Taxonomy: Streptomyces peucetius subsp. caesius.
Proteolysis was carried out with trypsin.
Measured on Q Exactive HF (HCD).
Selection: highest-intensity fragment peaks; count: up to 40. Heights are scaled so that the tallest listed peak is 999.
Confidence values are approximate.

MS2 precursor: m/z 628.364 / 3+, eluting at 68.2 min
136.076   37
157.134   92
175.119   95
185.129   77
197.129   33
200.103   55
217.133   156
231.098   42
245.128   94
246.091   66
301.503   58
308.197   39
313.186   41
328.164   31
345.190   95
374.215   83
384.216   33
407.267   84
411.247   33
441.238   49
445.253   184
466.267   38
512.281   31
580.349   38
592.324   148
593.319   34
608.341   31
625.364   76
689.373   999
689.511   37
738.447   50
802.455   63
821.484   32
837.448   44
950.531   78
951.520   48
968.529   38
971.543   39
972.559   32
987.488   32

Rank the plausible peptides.
ALAQQLLTELLPFAGAAR (prob. 99%)

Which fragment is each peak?
689.373 [y7], 445.253 [y5], 217.133 [int PF-CO], 592.324 [y6], 345.190 [y7²⁺], 175.119 [y1], 245.128 [int PF], 157.134 [a2], 374.215 [y4], 950.531 [b9-H2O], 185.129 [b2], 625.364 [b6], 802.455 [y8], 200.103 [int AQ], 738.447 [b7], 951.520 [b9-NH3], 231.098 [int TE], 313.186 [int LAQ], 968.529 [b9], 821.484 [b8-H2O], 512.281 [b5], 328.164 [int AQQ], 608.341 [b6-NH3]

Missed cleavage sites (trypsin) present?
None were missed.

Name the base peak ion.
m/z 689.373 is y7: the last 7 residues (PFAGAAR), charge 1+.